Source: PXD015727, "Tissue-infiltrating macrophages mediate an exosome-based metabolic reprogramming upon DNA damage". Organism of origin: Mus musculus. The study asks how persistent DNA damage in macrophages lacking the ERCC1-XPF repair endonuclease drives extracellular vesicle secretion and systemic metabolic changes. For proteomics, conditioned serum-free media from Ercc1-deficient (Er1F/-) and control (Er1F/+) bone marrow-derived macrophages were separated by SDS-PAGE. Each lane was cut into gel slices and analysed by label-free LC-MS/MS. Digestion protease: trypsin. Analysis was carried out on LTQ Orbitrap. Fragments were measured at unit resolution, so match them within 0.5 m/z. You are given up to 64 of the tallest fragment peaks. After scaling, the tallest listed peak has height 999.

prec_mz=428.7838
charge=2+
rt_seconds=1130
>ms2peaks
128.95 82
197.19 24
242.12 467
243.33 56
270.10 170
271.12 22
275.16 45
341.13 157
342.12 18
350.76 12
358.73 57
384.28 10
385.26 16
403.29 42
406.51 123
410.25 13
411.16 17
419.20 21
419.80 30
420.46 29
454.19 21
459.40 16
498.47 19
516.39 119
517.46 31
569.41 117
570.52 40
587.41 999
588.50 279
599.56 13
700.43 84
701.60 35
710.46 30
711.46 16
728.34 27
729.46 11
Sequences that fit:
* (ac)-VKLAKAGK | low, 60%
* (ac)-VKALKAGK | very low, 35%
The peaks leave doubt about the order of one residue pair.
Neutral mass: 855.553 Da
Labelled peaks, assuming the first: y3 +AGK at 275.16, y4 +K at 403.29, y6 +LA at 587.41, b2 +(ac)-VK at 270.10, b4 +LA at 454.19, b7 +KAG at 710.46, y6-H2O at 569.41, a2 at 242.12, prec-H2O++ at 419.80, y6-H2O 13C at 570.52, y6 13C at 588.50, b7 13C at 711.46